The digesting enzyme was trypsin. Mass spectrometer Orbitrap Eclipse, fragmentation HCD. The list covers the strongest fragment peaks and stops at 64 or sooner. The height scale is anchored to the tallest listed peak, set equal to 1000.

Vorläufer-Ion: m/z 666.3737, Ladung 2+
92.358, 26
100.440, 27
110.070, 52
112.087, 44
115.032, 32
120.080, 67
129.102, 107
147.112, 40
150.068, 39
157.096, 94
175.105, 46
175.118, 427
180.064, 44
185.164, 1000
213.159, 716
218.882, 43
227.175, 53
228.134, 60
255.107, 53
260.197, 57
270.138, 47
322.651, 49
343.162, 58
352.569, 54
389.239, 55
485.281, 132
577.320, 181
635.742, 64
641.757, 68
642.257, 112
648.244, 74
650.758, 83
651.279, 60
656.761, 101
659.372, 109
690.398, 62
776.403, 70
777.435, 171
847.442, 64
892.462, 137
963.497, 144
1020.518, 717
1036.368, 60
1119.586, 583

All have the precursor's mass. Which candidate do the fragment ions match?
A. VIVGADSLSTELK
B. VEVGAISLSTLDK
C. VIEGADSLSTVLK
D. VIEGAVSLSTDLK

Choose A, VIVGADSLSTELK. b and y ions matched in the spectrum: 11 for A, 1 for B, 4 for C and 4 for D.

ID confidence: near certain, 99%
Fragment ions: 185.164 -> a2; 1020.518 -> y10; 213.159 -> b2; 1119.586 -> y11; 577.320 -> y5; 777.435 -> y7; 963.497 -> y9; 892.462 -> y8; 129.102 -> y1-H2O; 157.096 -> internal-VG; 690.398 -> y6; 228.134 -> internal-VGA; 343.162 -> internal-VGAD; 260.197 -> y2; 389.239 -> y3; 147.112 -> y1